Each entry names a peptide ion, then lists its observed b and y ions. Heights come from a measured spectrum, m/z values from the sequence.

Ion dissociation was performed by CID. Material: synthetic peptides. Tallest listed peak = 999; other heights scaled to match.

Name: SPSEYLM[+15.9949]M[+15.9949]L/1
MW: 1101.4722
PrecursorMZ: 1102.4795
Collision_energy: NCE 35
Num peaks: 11
401.167 56 b4+
426.173 844 y3+
539.257 682 y4+
564.230 282 b5+
677.314 858 b6+
702.320 968 y5+
824.349 915 b7+
831.363 251 y6+
918.395 443 y7+
971.385 999 b8+
1015.448 124 y8+

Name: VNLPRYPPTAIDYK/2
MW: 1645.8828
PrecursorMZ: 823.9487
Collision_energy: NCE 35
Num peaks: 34
310.176 332 y2+
327.203 31 b3+
404.216 6 y7++
424.255 8 b4+
425.203 89 y3+
469.266 9 b8++
519.790 18 b9++
534.274 3 y9++
538.287 44 y4+
555.309 55 b10++
580.357 82 b5+
609.324 40 y5+
611.851 30 b11++
612.325 30 y10++
660.851 244 y11++
669.364 84 b12++
710.372 45 y6+
717.393 134 y12++
743.420 179 b6+
750.896 44 b13++
774.414 73 y13++
807.425 109 y7+
840.473 33 b7+
904.477 152 y8+
937.525 5 b8+
1038.573 91 b9+
1067.541 44 y9+
1109.610 154 b10+
1222.694 247 b11+
1223.642 133 y10+
1320.695 110 y11+
1337.721 999 b12+
1433.779 4 y12+
1500.785 140 b13+

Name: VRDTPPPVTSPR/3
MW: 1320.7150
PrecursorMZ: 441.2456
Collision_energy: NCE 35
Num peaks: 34
175.119 17 y1+
180.106 1 y3++
186.106 2 b3++
230.629 39 y4++
236.629 6 b4++
256.177 6 b2+
272.172 41 y2+
280.164 5 y5++
285.156 216 b5++
328.690 76 y6++
333.682 999 b6++
359.204 122 y3+
371.204 15 b3+
377.216 189 y7++
382.208 531 b7++
425.743 129 y8++
431.743 707 b8++
460.251 578 y4+
472.251 107 b4+
476.267 4 y9++
482.267 163 b9++
533.780 7 y10++
559.320 215 y5+
569.304 45 b5+
574.309 11 b11++
611.831 22 y11++
656.373 548 y6+
666.357 35 b6+
753.425 33 y7+
763.410 2 b7+
862.478 26 b8+
963.526 1 b9+
1050.558 1 b10+
1066.553 1 y10+

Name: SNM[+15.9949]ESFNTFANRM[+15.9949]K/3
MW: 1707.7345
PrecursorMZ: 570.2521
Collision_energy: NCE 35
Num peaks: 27
202.082 83 b2+
225.628 2 y3++
294.148 4 y2+
318.168 7 y5++
349.118 34 b3+
391.703 12 y6++
442.226 29 y7++
450.249 9 y3+
478.160 31 b4+
499.248 58 y8++
564.292 109 y4+
565.192 9 b5+
572.782 16 y9++
616.298 527 y10++
635.329 25 y5+
680.819 741 y11++
712.261 2 b6+
754.337 999 y12++
781.822 6 b13++
782.398 20 y6+
811.359 16 y13++
826.304 3 b7+
883.445 5 y7+
927.351 2 b8+
1074.420 1 b9+
1145.457 1 b10+
1231.589 1 y10+

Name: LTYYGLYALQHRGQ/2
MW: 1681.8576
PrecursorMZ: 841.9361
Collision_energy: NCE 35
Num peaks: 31
360.199 340 y3+
378.202 41 b3+
405.222 35 y7++
497.258 575 y4+
541.266 16 b4+
543.296 45 y9++
571.807 164 y10++
598.287 96 b5+
625.316 653 y5+
653.339 506 y11++
662.340 139 b11++
711.371 102 b6+
734.870 906 y12++
738.401 637 y6+
740.391 649 b12++
768.902 587 b13++
785.394 247 y13++
809.438 951 y7+
874.435 52 b7+
945.472 121 b8+
972.501 999 y8+
1058.556 80 b9+
1085.585 212 y9+
1142.607 558 y10+
1186.614 70 b10+
1305.670 155 y11+
1323.673 150 b11+
1468.733 42 y12+
1479.774 2 b12+
1536.796 54 b13+
1569.781 1 y13+

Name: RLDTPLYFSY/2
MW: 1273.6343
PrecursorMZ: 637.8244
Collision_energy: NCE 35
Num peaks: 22
182.081 38 y1+
269.113 402 y2+
270.192 39 b2+
292.164 2 b5++
348.706 3 b6++
385.219 23 b3+
416.182 353 y3+
430.237 60 b7++
486.267 153 b4+
503.771 385 b8++
547.287 999 b9++
579.245 155 y4+
583.320 5 b5+
692.329 4 y5+
696.404 282 b6+
789.382 121 y6+
859.467 750 b7+
890.429 12 y7+
1005.456 7 y8+
1006.536 666 b8+
1093.568 179 b9+
1118.540 1 y9+

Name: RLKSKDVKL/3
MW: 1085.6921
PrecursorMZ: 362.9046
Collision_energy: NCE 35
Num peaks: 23
132.102 103 y1+
135.600 1 b2++
180.136 1 y3++
243.163 17 b4++
260.197 35 y2+
270.192 28 b2+
301.697 23 y5++
307.211 207 b5++
345.213 70 y6++
359.265 1 y3+
398.287 131 b3+
409.261 3 y7++
414.259 97 b7++
465.803 8 y8++
474.292 64 y4+
478.306 999 b8++
485.319 14 b4+
602.387 14 y5+
613.414 17 b5+
689.419 9 y6+
728.441 62 b6+
817.514 2 y7+
827.510 35 b7+

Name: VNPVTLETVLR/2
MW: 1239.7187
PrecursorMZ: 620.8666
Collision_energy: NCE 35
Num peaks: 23
175.119 5 y1+
214.119 61 b2+
288.203 26 y2+
309.184 3 y5++
311.171 13 b3+
387.271 25 y3+
410.240 38 b4+
416.250 3 y7++
465.785 2 y8++
488.319 46 y4+
511.287 17 b5+
514.311 999 y9++
571.332 36 y10++
617.362 1 y5+
730.446 45 y6+
753.414 24 b7+
831.493 106 y7+
854.462 14 b8+
930.562 18 y8+
953.530 15 b9+
1027.615 259 y9+
1066.614 21 b10+
1141.658 4 y10+

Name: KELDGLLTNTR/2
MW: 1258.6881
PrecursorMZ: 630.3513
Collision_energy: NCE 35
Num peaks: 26
258.145 59 b2+
272.142 2 b5++
276.167 23 y2+
359.216 7 y6++
371.229 67 b3+
387.727 1 y7++
390.210 58 y3+
435.750 1 b8++
445.241 1 y8++
486.256 504 b4+
491.257 217 y4+
501.783 5 y9++
543.277 19 b5+
543.295 19 b10++
566.304 11 y10++
604.341 320 y5+
656.361 95 b6+
717.425 72 y6+
769.445 103 b7+
774.447 999 y7+
870.493 35 b8+
889.474 308 y8+
984.536 25 b9+
1002.558 467 y9+
1085.584 16 b10+
1131.600 412 y10+